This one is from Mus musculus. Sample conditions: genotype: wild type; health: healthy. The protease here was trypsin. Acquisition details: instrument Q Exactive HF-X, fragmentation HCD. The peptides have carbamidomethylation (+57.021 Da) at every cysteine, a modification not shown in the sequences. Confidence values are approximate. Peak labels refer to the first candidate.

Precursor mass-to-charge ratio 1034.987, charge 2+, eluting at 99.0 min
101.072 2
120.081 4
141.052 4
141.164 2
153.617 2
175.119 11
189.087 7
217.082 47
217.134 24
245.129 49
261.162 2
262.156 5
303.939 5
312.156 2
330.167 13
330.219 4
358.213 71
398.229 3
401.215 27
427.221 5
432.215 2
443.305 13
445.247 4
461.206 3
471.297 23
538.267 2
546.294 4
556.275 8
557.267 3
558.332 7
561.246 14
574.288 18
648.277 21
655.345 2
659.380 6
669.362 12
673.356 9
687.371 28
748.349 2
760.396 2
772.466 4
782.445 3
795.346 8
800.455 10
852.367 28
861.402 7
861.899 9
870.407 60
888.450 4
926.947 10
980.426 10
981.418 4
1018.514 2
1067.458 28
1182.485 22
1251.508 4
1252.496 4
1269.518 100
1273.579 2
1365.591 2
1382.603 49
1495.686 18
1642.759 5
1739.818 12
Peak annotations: imm(Q) (101.072); imm(F) (120.081); y1 (175.119); a2 (189.087); b2 (217.082); PF-CO internal (217.134); PF internal (245.129); FL internal (261.162); b3-H2O (312.156); b3 (330.167); IPF internal (358.213); y3 (401.215); b4 (427.221); IPFL internal (471.297); a5 (546.294); b5-H2O (556.275); PFLIS internal (558.332); y4 (561.246); b5 (574.288); y5 (648.277); a6 (659.380); b6-H2O (669.362); PFLISD internal (673.356); b6 (687.371); y13²⁺ (748.349); a7 (772.466); b7-H2O (782.445); y6 (795.346); b7 (800.455); y7 (852.367); y15-H2O²⁺ (861.402); y15-NH3²⁺ (861.899); y15²⁺ (870.407); y16²⁺ (926.947); y8 (980.426); y9 (1067.458); y10 (1182.485); y11-H2O (1251.508); y11-NH3 (1252.496); y11 (1269.518); y12 (1382.603); y13 (1495.686); y14 (1642.759); y15 (1739.818)
Candidate: SEIPFLISDSQGFSCPER, 0.99
Modifications: only the fixed ones; Molecular formula: C90H137N23O31S; Share of listed intensity explained: 92%; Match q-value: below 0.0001; Source protein: Desmoglein-2 (Dsg2, O55111); Position in protein: 571-588; Order not fixed by the main ion series: S1-E2, P16-E17